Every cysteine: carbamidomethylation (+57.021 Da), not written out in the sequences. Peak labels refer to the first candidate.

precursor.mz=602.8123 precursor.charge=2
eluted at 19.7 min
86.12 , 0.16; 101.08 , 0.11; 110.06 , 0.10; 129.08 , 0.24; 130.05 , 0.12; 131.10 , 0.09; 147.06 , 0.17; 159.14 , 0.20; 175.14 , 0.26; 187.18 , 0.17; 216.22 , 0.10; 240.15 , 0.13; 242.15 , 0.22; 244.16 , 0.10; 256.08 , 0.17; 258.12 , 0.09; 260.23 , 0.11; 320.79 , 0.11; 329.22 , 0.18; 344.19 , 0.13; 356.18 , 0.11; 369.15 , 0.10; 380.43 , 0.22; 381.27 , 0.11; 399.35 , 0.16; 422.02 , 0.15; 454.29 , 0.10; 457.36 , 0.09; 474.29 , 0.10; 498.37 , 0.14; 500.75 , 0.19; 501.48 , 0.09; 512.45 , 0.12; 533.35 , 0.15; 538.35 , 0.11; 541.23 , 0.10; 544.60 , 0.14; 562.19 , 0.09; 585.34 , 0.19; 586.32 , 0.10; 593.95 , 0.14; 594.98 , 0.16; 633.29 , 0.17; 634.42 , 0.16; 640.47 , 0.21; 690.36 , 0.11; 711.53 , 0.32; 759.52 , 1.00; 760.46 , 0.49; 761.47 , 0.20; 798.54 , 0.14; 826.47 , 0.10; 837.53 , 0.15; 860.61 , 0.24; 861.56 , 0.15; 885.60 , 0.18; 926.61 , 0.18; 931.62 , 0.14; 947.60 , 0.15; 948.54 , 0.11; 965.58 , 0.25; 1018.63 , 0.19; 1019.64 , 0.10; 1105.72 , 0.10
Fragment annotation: 175.14 = y1 +R, 533.35 = y5, 759.52 = y7 +PE, 380.43 = y7 2+, 860.61 = y8 +T, 931.62 = y9 +A, 1018.63 = y10 +S, 1105.72 = y11 +S, 187.18 = b2 +VS, 159.14 = a2, 593.95 = precursor-H2O 2+, 86.12 = Imm-L/I, 760.46 = y7 iso1, 861.56 = y8 iso1, 1019.64 = y10 iso1
Candidate: VSSATPESSLAR, probability 0.99
Elemental formula: C49H85N15O20
Monoisotopic mass: 1203.6095 Da
Precursor error: +0.4 ppm
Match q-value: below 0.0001
Taxon: Toxoplasma gondii
Order taken from the database: P6-E7, S8-A11

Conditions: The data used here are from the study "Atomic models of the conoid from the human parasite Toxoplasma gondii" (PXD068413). Material from Toxoplasma gondii was analysed. Enzyme used for proteolysis: trypsin. Recorded on Orbitrap Eclipse. Fragments were measured at unit resolution, so match them within 0.5 m/z.